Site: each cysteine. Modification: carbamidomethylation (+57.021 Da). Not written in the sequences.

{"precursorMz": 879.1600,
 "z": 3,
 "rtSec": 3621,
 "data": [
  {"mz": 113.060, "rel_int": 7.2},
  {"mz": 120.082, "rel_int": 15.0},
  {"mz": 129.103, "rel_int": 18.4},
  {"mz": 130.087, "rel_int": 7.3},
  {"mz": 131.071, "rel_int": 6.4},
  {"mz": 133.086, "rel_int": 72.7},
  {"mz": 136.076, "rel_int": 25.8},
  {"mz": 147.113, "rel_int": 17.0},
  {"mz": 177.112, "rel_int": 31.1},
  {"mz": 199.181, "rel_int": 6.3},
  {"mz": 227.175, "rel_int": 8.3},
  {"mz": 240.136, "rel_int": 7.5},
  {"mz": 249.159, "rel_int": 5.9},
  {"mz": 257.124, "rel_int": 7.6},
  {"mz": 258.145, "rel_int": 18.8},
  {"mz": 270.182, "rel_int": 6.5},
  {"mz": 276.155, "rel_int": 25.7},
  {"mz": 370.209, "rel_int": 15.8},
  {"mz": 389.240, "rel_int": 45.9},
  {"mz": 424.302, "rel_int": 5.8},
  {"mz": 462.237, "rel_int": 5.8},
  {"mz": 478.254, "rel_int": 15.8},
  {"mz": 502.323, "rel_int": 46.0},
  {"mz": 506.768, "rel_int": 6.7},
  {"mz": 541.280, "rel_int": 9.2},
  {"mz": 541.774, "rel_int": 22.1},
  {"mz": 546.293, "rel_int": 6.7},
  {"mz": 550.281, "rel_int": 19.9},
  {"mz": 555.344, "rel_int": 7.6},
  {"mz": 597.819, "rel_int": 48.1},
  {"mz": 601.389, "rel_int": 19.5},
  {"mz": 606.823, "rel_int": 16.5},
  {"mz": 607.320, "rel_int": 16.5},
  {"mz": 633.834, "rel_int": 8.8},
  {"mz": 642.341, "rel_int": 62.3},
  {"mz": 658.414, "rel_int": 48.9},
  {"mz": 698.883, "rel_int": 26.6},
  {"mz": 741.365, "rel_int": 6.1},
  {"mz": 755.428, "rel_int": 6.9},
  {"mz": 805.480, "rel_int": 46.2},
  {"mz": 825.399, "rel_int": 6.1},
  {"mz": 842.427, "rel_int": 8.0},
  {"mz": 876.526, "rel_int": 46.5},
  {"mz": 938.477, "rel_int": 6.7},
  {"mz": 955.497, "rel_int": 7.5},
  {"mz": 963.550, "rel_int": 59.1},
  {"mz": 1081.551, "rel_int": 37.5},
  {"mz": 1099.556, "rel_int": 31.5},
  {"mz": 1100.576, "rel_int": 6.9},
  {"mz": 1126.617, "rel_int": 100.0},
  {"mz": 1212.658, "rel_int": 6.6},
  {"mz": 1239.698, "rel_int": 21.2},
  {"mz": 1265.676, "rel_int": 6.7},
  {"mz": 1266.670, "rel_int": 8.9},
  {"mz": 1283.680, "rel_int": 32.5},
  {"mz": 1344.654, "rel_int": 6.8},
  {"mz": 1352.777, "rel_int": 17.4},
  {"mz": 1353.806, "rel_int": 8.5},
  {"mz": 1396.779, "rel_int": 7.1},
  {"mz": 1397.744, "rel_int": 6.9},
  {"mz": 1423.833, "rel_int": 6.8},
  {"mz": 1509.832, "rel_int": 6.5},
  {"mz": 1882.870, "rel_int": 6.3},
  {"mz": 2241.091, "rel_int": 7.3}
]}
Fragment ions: {"147.113": "y1 +K", "276.155": "y2 +E", "389.240": "y3 +I", "502.323": "y4 +I", "601.389": "y5 +V", "658.414": "y6 +G", "805.480": "y7 +F", "876.526": "y8 +A", "963.550": "y9 +S", "1126.617": "y10 +Y", "1239.698": "y11 +L", "1352.777": "y12 +L", "1423.833": "y13 +A", "257.124": "b3 +QGA", "370.209": "b4 +L", "741.365": "b7 +WAN", "842.427": "b8 +T", "955.497": "b9 +L", "1099.556": "b11 +GS", "1212.658": "b12 +L", "1283.680": "b13 +A", "1396.779": "b14 +L", "1509.832": "b15 +L", "129.103": "y1-H2O", "130.087": "y1-NH3", "258.145": "y2-H2O", "825.399": "b8-NH3", "938.477": "b9-NH3", "1081.551": "b11-H2O", "1265.676": "b13-H2O", "199.181": "int(LL-CO)", "227.175": "int(LL)", "270.182": "int(GVI)", "120.082": "imm. F", "136.076": "imm. Y", "1266.670": "b13-H2O 13C"}
Peptide: QGALWANTLGSLALLYSAFGVIIEK
Confidence in the match: 99%
Alternative assignments: none in contention
Mass error: +6.1 ppm
Backbone bonds with an ion: 19 of 24
Residues whose order the peaks leave open: Q1-A3, W5-N7, G10-S11

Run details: The origin of the sample is Homo sapiens. Proteins were subjected to digestion with trypsin. Fragmentation used: HCD.